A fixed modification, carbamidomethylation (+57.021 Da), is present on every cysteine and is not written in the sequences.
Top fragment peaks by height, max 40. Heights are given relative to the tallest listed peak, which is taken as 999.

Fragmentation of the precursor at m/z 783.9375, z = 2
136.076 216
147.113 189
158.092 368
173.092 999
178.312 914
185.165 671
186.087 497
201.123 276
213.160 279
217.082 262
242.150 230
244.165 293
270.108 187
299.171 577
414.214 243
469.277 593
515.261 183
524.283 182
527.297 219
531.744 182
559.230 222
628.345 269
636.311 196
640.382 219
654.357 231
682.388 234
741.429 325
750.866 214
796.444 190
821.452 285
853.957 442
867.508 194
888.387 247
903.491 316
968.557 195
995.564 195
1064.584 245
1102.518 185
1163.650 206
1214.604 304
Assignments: {"136.076": "immonium Y", "158.092": "a2", "173.092": "y2", "186.087": "b2", "299.171": "b3", "414.214": "internal LYH", "469.277": "internal LQNI", "515.261": "internal YHLT", "524.283": "y5", "527.297": "internal ILYH", "654.357": "b6", "682.388": "y12-H2O^2"}
Possible sequences:
1. NALQNIILYHLTPG, 0.70
Precursor neutral mass: 1565.860 Da

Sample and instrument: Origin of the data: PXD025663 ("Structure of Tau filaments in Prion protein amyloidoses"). Organism(s): Homo sapiens. The proteins were cleaved with trypsin. MS instrument: Orbitrap Fusion Lumos | fragmentation: HCD.